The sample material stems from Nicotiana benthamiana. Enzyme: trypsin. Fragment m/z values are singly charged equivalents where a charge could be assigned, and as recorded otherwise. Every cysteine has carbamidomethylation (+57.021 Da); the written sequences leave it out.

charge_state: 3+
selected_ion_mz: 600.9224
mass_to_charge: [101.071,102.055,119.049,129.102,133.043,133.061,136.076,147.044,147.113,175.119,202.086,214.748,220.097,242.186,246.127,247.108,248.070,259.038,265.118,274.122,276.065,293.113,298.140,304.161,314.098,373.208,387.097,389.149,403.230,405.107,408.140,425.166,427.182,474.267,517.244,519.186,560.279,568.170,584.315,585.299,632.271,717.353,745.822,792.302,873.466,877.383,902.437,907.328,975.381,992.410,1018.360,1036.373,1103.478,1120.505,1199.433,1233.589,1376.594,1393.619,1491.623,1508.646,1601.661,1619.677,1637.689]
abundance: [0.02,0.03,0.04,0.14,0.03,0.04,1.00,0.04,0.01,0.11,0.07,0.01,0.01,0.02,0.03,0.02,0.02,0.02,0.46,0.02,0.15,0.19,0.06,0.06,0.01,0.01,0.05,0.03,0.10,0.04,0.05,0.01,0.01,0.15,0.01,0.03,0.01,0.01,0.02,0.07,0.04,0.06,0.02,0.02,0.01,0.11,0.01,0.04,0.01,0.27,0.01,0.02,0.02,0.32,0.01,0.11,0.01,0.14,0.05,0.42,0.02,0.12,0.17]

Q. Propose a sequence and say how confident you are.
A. YEDCIKDCDQAVER
Posterior probability: 99%

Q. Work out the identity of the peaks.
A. 101.071 immonium Q, 102.055 immonium E, 133.043 immonium C(cam), 136.076 immonium Y, 175.119 y1, 242.186 IK internal, 246.127 CI-CO internal, 248.070 DC-CO internal, 265.118 a2, 274.122 CI internal, 276.065 DC internal, 293.113 b2, 304.161 y2, 387.097 EDC-H2O internal, 389.149 DCI internal, 403.230 y3, 405.107 EDC internal, 408.140 b3, 474.267 y4, 517.244 DCIK internal, 519.186 KDCD internal, 568.170 b4, 584.315 y5-H2O, 585.299 y5-NH3, 717.353 y6, 745.822 y12-H2O^2+, 877.383 y7, 975.381 y8-NH3, 992.410 y8, 1103.478 y9-NH3, 1120.505 y9, 1199.433 b9, 1233.589 y10, 1376.594 y11-NH3, 1393.619 y11, 1491.623 y12-NH3, 1508.646 y12, 1619.677 y13-H2O, 1637.689 y13

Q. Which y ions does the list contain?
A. y1, y2, y3, y4, y6, y7, y8, y9, y10, y11, y12 and y13.